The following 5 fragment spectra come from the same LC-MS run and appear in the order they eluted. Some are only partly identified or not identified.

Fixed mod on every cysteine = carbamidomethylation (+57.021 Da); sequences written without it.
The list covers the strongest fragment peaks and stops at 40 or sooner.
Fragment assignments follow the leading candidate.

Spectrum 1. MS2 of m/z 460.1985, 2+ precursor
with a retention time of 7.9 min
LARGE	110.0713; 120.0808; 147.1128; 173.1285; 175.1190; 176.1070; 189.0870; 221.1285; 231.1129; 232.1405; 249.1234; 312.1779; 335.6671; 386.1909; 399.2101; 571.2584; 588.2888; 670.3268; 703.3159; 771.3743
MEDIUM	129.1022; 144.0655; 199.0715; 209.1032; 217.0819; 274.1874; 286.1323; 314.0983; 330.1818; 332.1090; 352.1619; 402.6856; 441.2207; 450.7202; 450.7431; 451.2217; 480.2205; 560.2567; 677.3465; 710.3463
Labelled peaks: 175.1190: y1; 312.1779: y2; 441.2207: y3; 588.2888: y4; 703.3159: y5; 352.1619: y5++; 402.6856: y6++; 217.0819: b2; 332.1090: b3; 571.2584: y4-NH3; 286.1323: y4-NH3++; 199.0715: b2-H2O; 314.0983: b3-H2O; 189.0870: a2; 110.0713: immonium H; 120.0808: immonium F
Shortlist:
1) DTDFEHR (99%)

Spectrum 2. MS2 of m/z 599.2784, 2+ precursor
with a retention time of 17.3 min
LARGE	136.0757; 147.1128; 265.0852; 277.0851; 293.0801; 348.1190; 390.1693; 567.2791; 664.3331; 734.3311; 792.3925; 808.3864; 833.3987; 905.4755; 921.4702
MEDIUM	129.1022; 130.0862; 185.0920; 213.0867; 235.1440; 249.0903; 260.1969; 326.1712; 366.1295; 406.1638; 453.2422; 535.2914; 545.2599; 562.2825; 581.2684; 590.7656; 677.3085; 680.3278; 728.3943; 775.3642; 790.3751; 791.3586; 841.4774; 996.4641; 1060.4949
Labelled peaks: 147.1128: y1; 260.1969: y2; 680.3278: y5; 808.3864: y6; 921.4702: y7; 277.0851: b2; 390.1693: b3; 129.1022: y1-H2O; 130.0862: y1-NH3; 790.3751: y6-H2O; 791.3586: y6-NH3; 213.0867: b2-CH4SO; 326.1712: b3-CH4SO; 249.0903: a2; 567.2791: p-CH4SO++; 590.7656: p-NH3++
Shortlist:
1) M(+15.99)ELQEM(+31.99)QLK (45%)
2) M(+15.99)EIQEM(+31.99)QLK (45%)

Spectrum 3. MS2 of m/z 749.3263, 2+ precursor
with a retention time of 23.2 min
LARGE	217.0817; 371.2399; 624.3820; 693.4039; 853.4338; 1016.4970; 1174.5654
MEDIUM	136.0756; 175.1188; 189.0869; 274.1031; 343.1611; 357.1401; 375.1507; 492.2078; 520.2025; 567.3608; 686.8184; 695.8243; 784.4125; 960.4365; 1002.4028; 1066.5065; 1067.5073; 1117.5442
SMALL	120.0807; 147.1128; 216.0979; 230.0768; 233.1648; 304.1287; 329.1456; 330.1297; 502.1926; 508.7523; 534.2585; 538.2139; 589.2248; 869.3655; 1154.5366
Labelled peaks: 175.1188: y1; 371.2399: y3; 960.4365: y8; 217.0817: b2; 274.1031: b3; 375.1507: b4; 538.2139: b5; 357.1401: b4-H2O; 520.2025: b5-H2O; 189.0869: a2; 136.0756: immonium Y
Shortlist:
1) SEGTYCCGP(+15.99)VPVR (35%)
2) another sequence or form (65%)

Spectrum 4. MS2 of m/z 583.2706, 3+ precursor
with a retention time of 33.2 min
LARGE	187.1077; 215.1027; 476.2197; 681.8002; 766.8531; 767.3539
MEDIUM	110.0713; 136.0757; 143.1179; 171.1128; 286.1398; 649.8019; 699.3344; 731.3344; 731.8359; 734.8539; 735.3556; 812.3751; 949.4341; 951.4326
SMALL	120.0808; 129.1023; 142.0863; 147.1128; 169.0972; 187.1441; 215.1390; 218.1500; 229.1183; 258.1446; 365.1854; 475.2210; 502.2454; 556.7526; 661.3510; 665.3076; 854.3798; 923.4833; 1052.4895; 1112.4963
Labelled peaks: 147.1128: y1; 218.1500: y2; 365.1854: y3; 502.2454: y4; 665.3076: y5; 812.3751: y6; 949.4341: y7; 475.2210: y7++; 1112.4963: y8; 556.7526: y8++; 681.8002: y10++; 731.3344: y11++; 766.8531: y12++; 215.1027: b2; 286.1398: b3; 129.1023: y1-H2O; 649.8019: y10-CH4SO++; 699.3344: y11-CH4SO++; 734.8539: y12-CH4SO++; 187.1077: a2; 258.1446: a3; 143.1179: internal VA-CO; 171.1128: internal VA; 110.0713: immonium H; 120.0808: immonium F; 136.0757: immonium Y; 731.8359: y11++ 13C; 735.3556: y12-CH4SO++ 13C; 767.3539: y12++ 13C
Shortlist:
1) DVAVSYYHFYHM(+15.99)AK at M+1 (99%)

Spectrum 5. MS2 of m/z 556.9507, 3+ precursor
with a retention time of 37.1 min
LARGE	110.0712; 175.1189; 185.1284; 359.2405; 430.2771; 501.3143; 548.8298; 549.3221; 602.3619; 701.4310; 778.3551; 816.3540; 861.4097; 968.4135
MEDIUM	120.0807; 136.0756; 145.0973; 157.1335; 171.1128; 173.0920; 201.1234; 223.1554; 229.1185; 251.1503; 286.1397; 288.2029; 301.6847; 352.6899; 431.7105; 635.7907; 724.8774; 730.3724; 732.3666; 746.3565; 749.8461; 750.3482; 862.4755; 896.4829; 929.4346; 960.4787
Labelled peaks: 175.1189: y1; 288.2029: y2; 359.2405: y3; 430.2771: y4; 501.3143: y5; 602.3619: y6; 301.6847: y6++; 701.4310: y7; 229.1185: b2; 968.4135: b8; 201.1234: a2; 145.0973: internal TA-CO; 157.1335: internal AL-CO; 173.0920: internal TA; 185.1284: internal AL; 110.0712: immonium H
Shortlist:
1) LDSHP(+15.99)CLEVTAAALR (40%)
2) LDSH(+15.99)PCLEVTAAALR (30%)
3) another sequence or form (30%)

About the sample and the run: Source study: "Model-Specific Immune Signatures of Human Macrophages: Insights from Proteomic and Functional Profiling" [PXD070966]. Species of origin: Homo sapiens. The sample: material: PBMC-derived macrophages; treatment: IFN-gamma; dose: 10 ng/mL; time: 48 h; medium: RPMI-1640 with 5% human serum and M-CSF. Peptides were generated by digestion with trypsin. Acquisition details: instrument Orbitrap Exploris 480, fragmentation HCD.